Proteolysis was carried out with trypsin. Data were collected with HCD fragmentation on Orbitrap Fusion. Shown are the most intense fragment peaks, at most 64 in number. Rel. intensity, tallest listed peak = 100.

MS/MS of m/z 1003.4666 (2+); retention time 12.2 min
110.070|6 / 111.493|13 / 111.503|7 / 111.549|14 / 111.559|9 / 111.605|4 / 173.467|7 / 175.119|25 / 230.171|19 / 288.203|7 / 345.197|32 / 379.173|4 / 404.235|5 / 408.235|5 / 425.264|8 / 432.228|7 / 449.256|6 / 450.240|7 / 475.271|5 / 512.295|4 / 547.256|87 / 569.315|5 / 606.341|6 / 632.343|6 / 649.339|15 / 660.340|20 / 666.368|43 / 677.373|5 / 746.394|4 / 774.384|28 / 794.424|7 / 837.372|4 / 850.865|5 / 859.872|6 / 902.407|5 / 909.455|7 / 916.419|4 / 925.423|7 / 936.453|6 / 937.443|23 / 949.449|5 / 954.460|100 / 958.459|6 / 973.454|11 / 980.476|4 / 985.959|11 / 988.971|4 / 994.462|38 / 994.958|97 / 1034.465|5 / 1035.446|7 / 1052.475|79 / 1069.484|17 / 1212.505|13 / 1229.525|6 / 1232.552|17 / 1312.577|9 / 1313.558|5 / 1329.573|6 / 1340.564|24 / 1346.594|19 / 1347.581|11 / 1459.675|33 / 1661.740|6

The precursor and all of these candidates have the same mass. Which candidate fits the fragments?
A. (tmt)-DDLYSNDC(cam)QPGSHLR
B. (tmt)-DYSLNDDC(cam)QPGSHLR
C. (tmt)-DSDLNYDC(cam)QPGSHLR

C fits best.

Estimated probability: 99%
What each peak is:
  954.460 y8
  994.958 precursor-NH3++
  547.256 b3
  1052.475 b7
  666.368 y6
  994.462 precursor-H2O++
  1459.675 y12
  345.197 b1
  774.384 b5
  175.119 y1
  1340.564 b9
  937.443 b6
  660.340 b4
  1346.594 y11
  230.171 whole tag
  1232.552 y10
  1069.484 y9
  649.339 y6-NH3
  1212.505 b8
  1312.577 a9
  425.264 y3
  794.424 y7
  288.203 y2
  909.455 a6
  1035.446 b7-NH3
  432.228 b2
  110.070 immonium H
  859.872 b13++
  632.343 a4
  1329.573 y11-NH3
  936.453 y8-H2O
  1661.740 y14
  404.235 a2
  1034.465 b7-H2O
  408.235 y3-NH3
  850.865 b13-H2O++
  569.315 y5
  512.295 y4
  916.419 b14++
  746.394 a5
  379.173 int. PGSH